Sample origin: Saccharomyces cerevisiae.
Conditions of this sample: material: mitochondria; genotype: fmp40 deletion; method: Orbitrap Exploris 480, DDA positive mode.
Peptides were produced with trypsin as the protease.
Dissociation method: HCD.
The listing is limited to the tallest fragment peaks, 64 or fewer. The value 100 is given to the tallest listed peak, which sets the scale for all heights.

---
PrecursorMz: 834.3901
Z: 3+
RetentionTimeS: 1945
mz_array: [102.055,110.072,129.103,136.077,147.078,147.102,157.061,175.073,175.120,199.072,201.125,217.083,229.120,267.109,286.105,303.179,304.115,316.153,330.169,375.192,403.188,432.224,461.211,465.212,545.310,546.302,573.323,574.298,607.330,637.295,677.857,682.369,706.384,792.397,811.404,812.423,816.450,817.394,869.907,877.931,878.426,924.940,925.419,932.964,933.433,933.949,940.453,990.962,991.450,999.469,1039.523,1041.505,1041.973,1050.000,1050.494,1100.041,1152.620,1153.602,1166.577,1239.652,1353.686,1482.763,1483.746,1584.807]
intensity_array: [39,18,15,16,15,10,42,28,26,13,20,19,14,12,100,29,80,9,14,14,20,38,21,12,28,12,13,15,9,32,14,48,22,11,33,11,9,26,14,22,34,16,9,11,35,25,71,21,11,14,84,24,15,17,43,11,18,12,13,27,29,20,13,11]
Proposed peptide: SSEVTDQGNTENSIVEEHIEQR
ID confidence: 99%
Mass error: +6.8 ppm; Source protein: Sensitive to high expression protein 9, mitochondrial (SHE9, Q04172); Organism: Saccharomyces cerevisiae
Fragment matches: 286.105 b3-H2O; 1039.523 y8; 304.115 b3; 940.453 y7; 682.369 y5; 157.061 b2-H2O; 102.055 imm E; 432.224 y3; 933.433 y16-NH3++; 878.426 y15++ isotope; 811.404 y6; 1353.686 y11; 303.179 y2; 175.073 b2; 545.310 y4; 1239.652 y10; 175.120 y1; 877.931 y15++; 990.962 y17-NH3++; 403.188 b4; 201.125 VT internal; 217.083 SE internal; 110.072 imm H; 1152.620 y9; 1050.000 y18++; 147.078 a2; 330.169 EVT internal; 375.192 a4; 229.120 EV internal; 999.469 y17++; 199.072 SE-H2O internal; 267.109 EH internal; 792.397 y13++; 932.964 y16-H2O++; 316.153 SEV internal